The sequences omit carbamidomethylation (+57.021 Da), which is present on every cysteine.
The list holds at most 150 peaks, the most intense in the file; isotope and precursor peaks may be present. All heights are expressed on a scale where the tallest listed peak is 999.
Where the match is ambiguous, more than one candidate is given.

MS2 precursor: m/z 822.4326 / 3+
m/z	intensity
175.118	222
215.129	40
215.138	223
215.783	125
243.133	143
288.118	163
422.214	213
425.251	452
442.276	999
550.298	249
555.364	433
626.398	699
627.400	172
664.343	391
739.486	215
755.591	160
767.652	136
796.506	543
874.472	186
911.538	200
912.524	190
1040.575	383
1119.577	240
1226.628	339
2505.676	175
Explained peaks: y1 at 175.118 | a2 at 215.138 | b2 at 243.133 | TGE internal at 288.118 | LGHN internal at 422.214 | y4-NH3 at 425.251 | y4 at 442.276 | b5 at 550.298 | y5 at 555.364 | y6 at 626.398 | y6 isotope at 627.400 | b6 at 664.343 | y7 at 739.486 | y8 at 796.506 | b8 at 874.472 | y9 at 911.538 | y10 at 1040.575 | y12 at 1226.628
Candidate: LELGHNPLTYTGEEDGLALPGLR (prob. 0.90)
PTMs: none | Chemical formula: C109H173N29O36 | Precursor mass error: +6.6 ppm | Backbone bonds with an ion: 13 of 22 | Observed mass: 2464.276 Da | Residues whose order the peaks leave open: L1-E2, L3-H5, P7-L8, T9-T11, G12-E13, P20-L22

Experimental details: Organism(s): Rattus rattus. Exploratory bottom-up proteomics of rat limb bones to see how post-mortem conditions affect bone protein decay over short forensic timescales. Whole carcasses and excised fleshed limbs were exposed on a plastic surface, and defleshed bones were buried in soil. Samples were retrieved at intervals over 28 weeks, with 0-week controls. Bone decalcified in 10% formic acid; the insoluble pellet was extracted with guanidine hydrochloride, buffer-exchanged, reduced, alkylated, trypsin-digested and C18-desalted; nanoLC-MS/MS on a Q Exactive Plus with a top-10 DDA method. The sample: material: limb bone; extract: acid-insoluble guanidine hydrochloride extract. Proteins were subjected to digestion with trypsin.